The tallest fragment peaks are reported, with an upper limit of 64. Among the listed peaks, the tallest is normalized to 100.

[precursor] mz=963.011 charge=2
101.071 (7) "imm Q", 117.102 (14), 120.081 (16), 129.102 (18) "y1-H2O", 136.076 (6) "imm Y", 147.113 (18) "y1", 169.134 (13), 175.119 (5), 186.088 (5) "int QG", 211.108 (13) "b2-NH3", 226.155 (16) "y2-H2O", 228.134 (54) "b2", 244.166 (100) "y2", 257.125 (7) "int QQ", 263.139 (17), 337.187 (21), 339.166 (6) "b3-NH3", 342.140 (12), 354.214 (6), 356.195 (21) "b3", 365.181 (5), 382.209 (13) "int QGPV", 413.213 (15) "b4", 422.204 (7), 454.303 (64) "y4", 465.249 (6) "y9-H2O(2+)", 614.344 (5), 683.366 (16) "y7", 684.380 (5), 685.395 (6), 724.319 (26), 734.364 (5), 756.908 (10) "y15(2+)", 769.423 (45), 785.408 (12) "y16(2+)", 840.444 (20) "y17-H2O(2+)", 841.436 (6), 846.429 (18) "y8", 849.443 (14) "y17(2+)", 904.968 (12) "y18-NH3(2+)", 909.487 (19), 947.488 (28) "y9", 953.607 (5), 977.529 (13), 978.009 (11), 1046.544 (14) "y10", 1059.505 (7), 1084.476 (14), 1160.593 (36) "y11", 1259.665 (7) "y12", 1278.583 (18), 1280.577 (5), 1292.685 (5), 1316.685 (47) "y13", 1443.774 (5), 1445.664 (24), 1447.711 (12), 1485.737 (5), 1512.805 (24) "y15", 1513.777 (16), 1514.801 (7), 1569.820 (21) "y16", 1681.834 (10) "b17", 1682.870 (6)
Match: VQQGPVGVNVTYGGDPIPK (confidence 99%)
Modified residues: none
Elemental formula: C86H137N23O27
Monoisotopic mass: 1924.0054 Da
Backbone bonds with an ion: 13 of 18
Protein: Filamin-A (FLNA, P21333)
Observed mass: 1924.007 Da

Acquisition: Source species: Homo sapiens. Recorded for this sample: material: cell line; strain: SKOV3IP1. Fragmentation was carried out by HCD.